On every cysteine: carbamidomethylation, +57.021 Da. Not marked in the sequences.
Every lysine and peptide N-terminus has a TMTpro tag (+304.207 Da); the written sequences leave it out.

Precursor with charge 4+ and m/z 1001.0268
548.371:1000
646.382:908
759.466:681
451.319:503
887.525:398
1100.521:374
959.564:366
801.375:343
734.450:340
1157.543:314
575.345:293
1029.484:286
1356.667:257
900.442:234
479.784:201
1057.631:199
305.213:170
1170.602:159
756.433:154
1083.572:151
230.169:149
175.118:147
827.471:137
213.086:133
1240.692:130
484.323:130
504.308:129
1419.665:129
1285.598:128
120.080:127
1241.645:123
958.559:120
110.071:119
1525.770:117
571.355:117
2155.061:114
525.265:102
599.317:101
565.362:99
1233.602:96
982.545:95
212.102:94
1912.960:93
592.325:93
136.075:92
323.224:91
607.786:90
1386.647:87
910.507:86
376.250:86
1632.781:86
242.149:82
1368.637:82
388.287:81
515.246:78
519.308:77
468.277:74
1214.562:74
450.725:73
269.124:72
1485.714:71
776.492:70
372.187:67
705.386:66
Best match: AQAALQAVNSVQSGNLALAASAAAVDAGMAM[+15.9949]AGQSPVLR
Reliability: 0.55
Alternative assignments: AQAALQAVNSVQSGNLALAASAAAVDAGM[+15.9949]AMAGQSPVLR (0.35)
These differ only in where the modification sits.
Protein's organism: Mus musculus
Neutral mass: 4000.078 Da
Fragment matches (best match):
548.371:1000 [none]
646.382:908 [b4]
759.466:681 [b5]
451.319:503 [none]
887.525:398 [b6]
1100.521:374 [none]
959.564:366 [none]
801.375:343 [none]
734.450:340 [none]
1157.543:314 [none]
575.345:293 [b3]
1029.484:286 [none]
1356.667:257 [none]
900.442:234 [none]
479.784:201 [none]
1057.631:199 [b8]
305.213:170 [tag ion]
1170.602:159 [none]
756.433:154 [y7]
1083.572:151 [none]
230.169:149 [none]
175.118:147 [y1]
827.471:137 [y8]
213.086:133 [none]
1240.692:130 [b10-18]
484.323:130 [y4]
504.308:129 [b2]
1419.665:129 [y14]
1285.598:128 [none]
120.080:127 [none]
1241.645:123 [none]
958.559:120 [b7]
110.071:119 [none]
1525.770:117 [y16-64]
571.355:117 [y5]
2155.061:114 [none]
525.265:102 [none]
599.317:101 [none]
565.362:99 [none]
1233.602:96 [y12]
982.545:95 [none]
212.102:94 [none]
1912.960:93 [none]
592.325:93 [none]
136.075:92 [none]
323.224:91 [none]
607.786:90 [none]
1386.647:87 [none]
910.507:86 [y9-64]
376.250:86 [b1]
1632.781:86 [none]
242.149:82 [int(AAV)]
1368.637:82 [none]
388.287:81 [none]
515.246:78 [none]
519.308:77 [none]
468.277:74 [none]
1214.562:74 [none]
450.725:73 [none]
269.124:72 [none]
1485.714:71 [none]
776.492:70 [none]
372.187:67 [int(AVNS)]
705.386:66 [none]

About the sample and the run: The sample material stems from Mus musculus. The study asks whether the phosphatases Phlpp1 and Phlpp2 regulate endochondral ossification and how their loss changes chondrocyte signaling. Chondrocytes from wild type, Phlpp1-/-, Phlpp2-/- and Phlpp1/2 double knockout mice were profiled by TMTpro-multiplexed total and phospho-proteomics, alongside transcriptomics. Sample conditions: material: chondrocytes; extract: total protein (unenriched); fraction: 11. Peptides were produced with trypsin as the protease. Instrument | Orbitrap Fusion Lumos.